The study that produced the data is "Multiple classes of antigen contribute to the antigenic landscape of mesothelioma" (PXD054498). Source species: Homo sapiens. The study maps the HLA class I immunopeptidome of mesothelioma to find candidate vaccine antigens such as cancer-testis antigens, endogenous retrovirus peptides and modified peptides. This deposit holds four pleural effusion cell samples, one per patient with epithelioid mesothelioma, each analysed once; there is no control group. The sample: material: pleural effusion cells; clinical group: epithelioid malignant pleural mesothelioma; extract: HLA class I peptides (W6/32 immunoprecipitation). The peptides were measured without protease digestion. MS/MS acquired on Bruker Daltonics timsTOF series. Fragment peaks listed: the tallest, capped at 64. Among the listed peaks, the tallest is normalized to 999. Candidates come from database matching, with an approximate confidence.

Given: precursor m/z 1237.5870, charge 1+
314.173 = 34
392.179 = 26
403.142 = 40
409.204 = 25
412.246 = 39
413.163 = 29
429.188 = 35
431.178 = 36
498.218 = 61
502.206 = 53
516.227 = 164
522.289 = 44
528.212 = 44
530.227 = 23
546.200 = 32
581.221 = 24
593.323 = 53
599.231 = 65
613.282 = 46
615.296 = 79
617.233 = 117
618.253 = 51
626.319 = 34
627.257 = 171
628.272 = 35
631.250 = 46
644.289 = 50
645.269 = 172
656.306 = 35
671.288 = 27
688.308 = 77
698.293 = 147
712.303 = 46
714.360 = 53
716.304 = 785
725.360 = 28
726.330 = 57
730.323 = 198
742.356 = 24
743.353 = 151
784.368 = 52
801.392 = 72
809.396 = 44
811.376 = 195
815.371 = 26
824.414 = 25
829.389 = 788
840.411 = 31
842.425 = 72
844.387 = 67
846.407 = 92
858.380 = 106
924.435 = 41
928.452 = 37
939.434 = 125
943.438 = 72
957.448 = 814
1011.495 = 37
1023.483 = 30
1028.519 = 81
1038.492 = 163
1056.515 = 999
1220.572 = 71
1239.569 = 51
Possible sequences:
* DVVDSEALQVY (99%)
Modifications: none
Elemental formula: C54H84N12O21
Theoretical neutral mass: 1236.5874 Da
Precursor error: -6.2 ppm
Explained intensity: 72%
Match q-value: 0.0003
Species: Homo sapiens
Residues whose order the peaks leave open: D1-V2
Annotated peaks: 1056.515 [b10], 957.448 [b9], 829.389 [b8], 716.304 [b7], 811.376 [b8-H2O], 645.269 [b6], 627.257 [b6-H2O], 516.227 [b5], 1038.492 [b10-H2O], 698.293 [b7-H2O], 939.434 [b9-H2O], 1028.519 [a10], 688.308 [a7], 801.392 [a8], 1220.572 [precursor-NH3], 498.218 [b5-H2O], 593.323 [y5], 809.396 [y7], 522.289 [y4], 924.435 [y8], 403.142 [DSEA internal], 431.178 [VDSE internal], 429.188 [b4], 314.173 [b3], 1023.483 [y9], 409.204 [y3]